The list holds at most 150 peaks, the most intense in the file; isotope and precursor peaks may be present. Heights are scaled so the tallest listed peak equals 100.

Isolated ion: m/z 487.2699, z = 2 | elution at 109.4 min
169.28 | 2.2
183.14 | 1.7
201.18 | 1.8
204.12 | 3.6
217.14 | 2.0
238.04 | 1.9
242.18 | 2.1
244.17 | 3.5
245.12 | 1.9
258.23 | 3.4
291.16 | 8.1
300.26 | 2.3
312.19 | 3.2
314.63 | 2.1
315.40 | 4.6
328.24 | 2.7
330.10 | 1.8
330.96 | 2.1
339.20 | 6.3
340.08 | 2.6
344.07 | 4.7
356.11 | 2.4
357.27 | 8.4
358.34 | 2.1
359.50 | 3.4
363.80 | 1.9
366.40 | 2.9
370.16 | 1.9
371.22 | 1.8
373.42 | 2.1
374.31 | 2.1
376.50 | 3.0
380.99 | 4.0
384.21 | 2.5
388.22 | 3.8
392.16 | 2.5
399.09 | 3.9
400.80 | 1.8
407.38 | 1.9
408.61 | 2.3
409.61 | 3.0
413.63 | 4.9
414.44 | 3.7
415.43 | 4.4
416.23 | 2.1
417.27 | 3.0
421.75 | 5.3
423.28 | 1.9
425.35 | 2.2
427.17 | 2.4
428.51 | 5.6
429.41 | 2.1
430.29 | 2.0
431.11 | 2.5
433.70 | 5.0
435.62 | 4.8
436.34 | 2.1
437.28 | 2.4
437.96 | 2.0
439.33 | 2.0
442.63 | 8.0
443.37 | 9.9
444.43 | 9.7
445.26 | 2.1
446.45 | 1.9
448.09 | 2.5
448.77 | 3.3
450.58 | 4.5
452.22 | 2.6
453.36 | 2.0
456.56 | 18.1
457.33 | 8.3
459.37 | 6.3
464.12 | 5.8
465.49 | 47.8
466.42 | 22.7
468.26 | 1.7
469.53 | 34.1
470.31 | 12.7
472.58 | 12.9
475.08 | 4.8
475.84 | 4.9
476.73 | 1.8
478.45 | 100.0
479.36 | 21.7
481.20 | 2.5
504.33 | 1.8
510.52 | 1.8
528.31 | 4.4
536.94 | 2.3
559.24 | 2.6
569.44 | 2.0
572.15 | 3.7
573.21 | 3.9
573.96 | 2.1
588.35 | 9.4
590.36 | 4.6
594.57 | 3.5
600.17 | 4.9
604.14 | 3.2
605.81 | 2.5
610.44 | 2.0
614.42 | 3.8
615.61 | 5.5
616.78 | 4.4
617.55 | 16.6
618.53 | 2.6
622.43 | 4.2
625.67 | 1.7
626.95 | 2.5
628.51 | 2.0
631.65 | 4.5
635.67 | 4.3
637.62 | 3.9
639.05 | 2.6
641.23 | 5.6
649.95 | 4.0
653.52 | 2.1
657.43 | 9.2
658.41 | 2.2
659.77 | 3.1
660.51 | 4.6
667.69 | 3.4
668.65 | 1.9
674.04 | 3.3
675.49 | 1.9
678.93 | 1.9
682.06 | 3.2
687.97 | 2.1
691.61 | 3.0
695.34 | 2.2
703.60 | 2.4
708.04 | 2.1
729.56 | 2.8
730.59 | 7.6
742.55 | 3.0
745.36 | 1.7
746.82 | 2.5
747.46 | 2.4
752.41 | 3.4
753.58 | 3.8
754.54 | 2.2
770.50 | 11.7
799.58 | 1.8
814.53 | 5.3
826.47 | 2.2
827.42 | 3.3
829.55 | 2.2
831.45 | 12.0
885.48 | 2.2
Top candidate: unassigned

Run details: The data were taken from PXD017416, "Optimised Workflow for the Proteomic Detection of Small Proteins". Organism: Bacillus subtilis subsp. subtilis str. 168. Recorded for this sample: strain: 168 trp+; material: cells; extract: Lys-C digest; method: LTQ Orbitrap Elite, CID. Fragmentation mode: CID. The fragment scans are low resolution (about ±0.5 m/z).